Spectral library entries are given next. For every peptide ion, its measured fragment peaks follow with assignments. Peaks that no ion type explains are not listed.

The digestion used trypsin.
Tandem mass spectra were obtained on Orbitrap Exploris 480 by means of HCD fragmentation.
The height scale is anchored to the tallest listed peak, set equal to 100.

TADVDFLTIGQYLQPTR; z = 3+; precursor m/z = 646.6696
101.071	32	Imm-Q
120.081	22	Imm-F
136.076	74	Imm-Y
145.097	55	a2
173.092	39	b2
175.119	28	y1
186.087	21	int. GQ
187.144	23	int. LT-CO
215.140	19	int. LT
288.119	29	b3
373.219	95	y3
501.278	65	y4
614.363	79	y5
649.285	17	b6
777.427	74	y6
845.399	31	b8-H2O
863.408	16	b8
962.507	100	y8
1075.593	17	y9
1176.644	17	y10
Reliability: confident

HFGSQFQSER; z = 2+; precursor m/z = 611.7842
110.071	91	Imm-H
120.080	4	Imm-F
175.119	14	y1
257.139	47	a2
285.134	57	b2
324.142	5	b3-H2O
342.152	2	b3
391.187	3	y3
519.245	3	y4
602.778	11	prec-H2O++
603.271	6	prec-NH3++
666.321	6	y5
794.367	4	y6
881.408	7	y7
921.393	3	y8-NH3
938.431	100	y8
1048.434	3	b9
1085.500	66	y9
Reliability: confident

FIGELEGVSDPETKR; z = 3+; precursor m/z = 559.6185
102.055	9	Imm-E
120.081	100	Imm-F
175.119	20	y1
187.071	18	int. GE
233.164	93	a2
243.133	9	int. EL
261.157	40	b2
300.154	19	int. IGE
315.682	14	y5++
615.820	13	y11++
630.356	51	y5
708.851	49	y13++
745.383	11	y6
832.416	40	y7
988.501	28	y9
1117.550	13	y10
Reliability: confident